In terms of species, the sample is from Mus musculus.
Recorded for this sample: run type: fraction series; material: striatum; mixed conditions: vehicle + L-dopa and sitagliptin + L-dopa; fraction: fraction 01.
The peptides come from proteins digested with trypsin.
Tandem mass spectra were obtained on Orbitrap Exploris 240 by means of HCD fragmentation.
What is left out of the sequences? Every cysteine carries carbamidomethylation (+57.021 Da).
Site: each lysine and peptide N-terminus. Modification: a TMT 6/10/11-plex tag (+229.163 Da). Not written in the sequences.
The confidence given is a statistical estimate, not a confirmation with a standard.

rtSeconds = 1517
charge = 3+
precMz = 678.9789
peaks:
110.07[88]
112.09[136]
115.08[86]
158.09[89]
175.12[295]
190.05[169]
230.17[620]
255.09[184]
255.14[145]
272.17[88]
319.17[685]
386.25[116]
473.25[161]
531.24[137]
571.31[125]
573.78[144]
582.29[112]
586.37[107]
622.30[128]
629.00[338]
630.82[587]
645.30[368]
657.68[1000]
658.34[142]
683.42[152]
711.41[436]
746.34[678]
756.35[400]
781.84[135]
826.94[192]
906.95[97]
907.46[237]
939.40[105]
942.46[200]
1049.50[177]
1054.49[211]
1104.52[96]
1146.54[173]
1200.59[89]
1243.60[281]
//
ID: AGDSADMSPCRSPTTPR
Probability correct: 90%
Calculated monoisotopic mass: 2033.9462 Da; Precursor error: -15.4 ppm; Intensity explained: 33%; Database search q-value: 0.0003; Organism: Mus musculus; Neutral mass: 2033.915 Da
What each peak is: 112.09 imm R-NH3 | 158.09 y1-NH3 | 175.12 y1 | 230.17 cleaved tag | 255.14 y2-NH3 | 272.17 y2 | 473.25 b3 | 571.31 y5 | 645.30 y11(2+) | 658.34 y6 | 746.34 b6 | 781.84 y14(2+) | 1054.49 y9-NH3